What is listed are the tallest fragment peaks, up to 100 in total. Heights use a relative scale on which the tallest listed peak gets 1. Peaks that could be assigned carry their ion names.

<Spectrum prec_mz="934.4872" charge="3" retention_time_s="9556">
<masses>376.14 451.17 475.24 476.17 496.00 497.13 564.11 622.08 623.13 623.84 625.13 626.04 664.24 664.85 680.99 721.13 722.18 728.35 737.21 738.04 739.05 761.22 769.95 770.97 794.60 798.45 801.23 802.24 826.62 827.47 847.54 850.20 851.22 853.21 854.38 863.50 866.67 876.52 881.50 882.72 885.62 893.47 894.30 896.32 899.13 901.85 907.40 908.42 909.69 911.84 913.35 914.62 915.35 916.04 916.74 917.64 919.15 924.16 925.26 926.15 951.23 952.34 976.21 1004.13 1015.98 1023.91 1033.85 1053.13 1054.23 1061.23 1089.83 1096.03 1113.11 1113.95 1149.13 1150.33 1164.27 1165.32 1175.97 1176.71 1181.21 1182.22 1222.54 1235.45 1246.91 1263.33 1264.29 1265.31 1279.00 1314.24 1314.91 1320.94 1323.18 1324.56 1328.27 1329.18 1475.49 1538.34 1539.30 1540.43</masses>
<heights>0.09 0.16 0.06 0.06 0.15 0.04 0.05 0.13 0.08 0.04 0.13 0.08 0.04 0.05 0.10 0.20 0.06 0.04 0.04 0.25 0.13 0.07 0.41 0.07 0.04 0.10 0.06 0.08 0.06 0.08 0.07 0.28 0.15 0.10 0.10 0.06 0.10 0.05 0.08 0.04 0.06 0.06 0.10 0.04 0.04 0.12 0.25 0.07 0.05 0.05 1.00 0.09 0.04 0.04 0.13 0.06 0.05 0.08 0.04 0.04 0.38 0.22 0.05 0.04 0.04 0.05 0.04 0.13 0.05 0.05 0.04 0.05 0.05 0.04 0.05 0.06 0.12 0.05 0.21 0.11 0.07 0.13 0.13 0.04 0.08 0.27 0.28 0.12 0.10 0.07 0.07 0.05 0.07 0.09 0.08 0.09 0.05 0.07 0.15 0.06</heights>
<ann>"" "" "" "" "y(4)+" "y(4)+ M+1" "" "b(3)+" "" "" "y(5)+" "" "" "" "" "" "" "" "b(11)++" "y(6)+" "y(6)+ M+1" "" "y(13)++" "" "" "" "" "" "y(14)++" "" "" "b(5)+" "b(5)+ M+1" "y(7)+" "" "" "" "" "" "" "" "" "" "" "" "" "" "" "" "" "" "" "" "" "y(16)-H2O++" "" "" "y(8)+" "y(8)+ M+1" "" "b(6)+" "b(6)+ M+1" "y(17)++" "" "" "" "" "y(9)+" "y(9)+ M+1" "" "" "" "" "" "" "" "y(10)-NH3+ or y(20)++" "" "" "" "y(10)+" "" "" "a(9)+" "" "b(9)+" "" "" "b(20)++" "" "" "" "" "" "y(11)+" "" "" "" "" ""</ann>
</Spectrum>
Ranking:
- [+304.2071]-AVFVETPTNPLM[+15.9949]QEADIEHIAR	near certain
Monoisotopic mass: 2800.4390 Da | Share of listed intensity explained: 35% | Backbone bonds with an ion: 14 of 21 | Observed mass: 2800.440 Da | Residues the ladder does not order: A1-F3, V4-E5, P7-T8, P10-L11, H19-I20, A21-R22

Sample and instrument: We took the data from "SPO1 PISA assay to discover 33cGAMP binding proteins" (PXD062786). Sample from Bacillus phage SPO1. The sample: material: phage-infected cell lysate; extract: soluble protein after heat treatment (PISA); multiplexed conditions: buffer control, 3′3′-cGAMP 200 µM, 3′3′-cGG 200 µM; heat gradient 48–58 °C. Proteolysis was carried out with trypsin. These are CID spectra acquired on Orbitrap Eclipse. Fragment tolerance: 0.5 m/z.